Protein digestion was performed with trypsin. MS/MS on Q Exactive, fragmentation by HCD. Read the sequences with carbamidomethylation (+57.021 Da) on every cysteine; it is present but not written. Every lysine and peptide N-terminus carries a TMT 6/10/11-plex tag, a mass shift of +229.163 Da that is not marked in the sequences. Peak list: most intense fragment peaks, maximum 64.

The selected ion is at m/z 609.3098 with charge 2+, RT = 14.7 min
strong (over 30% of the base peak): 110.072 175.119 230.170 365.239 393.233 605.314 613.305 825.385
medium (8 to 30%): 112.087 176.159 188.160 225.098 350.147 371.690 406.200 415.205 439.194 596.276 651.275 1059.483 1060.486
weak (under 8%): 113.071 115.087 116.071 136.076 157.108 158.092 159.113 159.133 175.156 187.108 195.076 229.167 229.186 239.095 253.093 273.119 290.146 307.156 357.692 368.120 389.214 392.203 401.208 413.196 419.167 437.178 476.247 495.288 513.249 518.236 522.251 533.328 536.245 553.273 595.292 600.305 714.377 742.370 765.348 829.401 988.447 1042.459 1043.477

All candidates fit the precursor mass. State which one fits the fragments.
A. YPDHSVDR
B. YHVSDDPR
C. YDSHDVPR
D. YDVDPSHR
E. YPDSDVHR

A - YPDHSVDR.

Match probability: 0.99
Fragment annotation: y1 = 175.119 | y2 = 290.146 | y3 = 389.214 | y4 = 476.247 | y5 = 613.305 | y5^2 = 307.156 | y7 = 825.385 | y7^2 = 413.196 | b1 = 393.233 | b3 = 605.314 | b4 = 742.370 | b4^2 = 371.690 | b5 = 829.401 | b5^2 = 415.205 | b7^2 = 522.251 | y1-18 = 157.108 | y1-17 = 158.092 | y2-17 = 273.119 | y5-18 = 595.292 | y5-17 = 596.276 | b5-18^2 = 406.200 | b7-18^2 = 513.249 | a1 = 365.239 | a4 = 714.377 | precursor-18^2 = 600.305 | SV-28 internal = 159.113 | SV internal = 187.108 | HS internal = 225.098 | DH internal = 253.093 | PDH internal = 350.147 | PDHS internal = 437.178 | DHSV internal = 439.194 | PDHSV internal = 536.245 | PDHSVD internal = 651.275 | immonium H = 110.072 | immonium R-17 = 112.087 | immonium Y = 136.076 | tag ion = 230.170